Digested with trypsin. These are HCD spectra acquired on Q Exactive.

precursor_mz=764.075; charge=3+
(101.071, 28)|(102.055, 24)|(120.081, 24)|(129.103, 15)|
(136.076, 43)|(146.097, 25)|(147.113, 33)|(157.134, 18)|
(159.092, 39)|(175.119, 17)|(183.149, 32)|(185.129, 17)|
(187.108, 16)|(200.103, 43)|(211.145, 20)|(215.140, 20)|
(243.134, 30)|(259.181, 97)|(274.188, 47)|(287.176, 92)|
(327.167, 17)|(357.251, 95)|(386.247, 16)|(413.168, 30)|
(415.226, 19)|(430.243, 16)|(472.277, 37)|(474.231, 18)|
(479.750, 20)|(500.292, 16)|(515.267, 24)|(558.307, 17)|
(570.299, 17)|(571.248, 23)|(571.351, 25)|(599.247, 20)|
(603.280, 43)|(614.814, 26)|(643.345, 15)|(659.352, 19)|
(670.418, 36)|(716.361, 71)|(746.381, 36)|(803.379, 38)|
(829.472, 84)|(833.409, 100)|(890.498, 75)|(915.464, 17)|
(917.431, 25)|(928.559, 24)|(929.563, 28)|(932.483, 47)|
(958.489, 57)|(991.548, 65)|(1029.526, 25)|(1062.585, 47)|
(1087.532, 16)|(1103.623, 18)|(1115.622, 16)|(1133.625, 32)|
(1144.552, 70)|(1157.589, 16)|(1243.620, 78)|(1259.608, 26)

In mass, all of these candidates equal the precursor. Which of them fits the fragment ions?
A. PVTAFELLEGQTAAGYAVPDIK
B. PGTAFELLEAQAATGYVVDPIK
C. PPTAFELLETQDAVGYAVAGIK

Answer: B (PGTAFELLEAQAATGYVVDPIK).

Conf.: fairly high, 90%
Fragment assignments: 147.113 = y1, 357.251 = y3, 472.277 = y4, 571.351 = y5, 670.418 = y6, 890.498 = y8, 991.548 = y9, 1062.585 = y10, 1133.625 = y11, 327.167 = b4, 474.231 = b5, 603.280 = b6, 716.361 = b7, 958.489 = b9, 1029.526 = b10, 1157.589 = b11, 129.103 = y1-H2O, 1115.622 = y11-H2O, 558.307 = y11-H2O++, 101.071 = Q immonium, 102.055 = E immonium, 120.081 = F immonium, 136.076 = Y immonium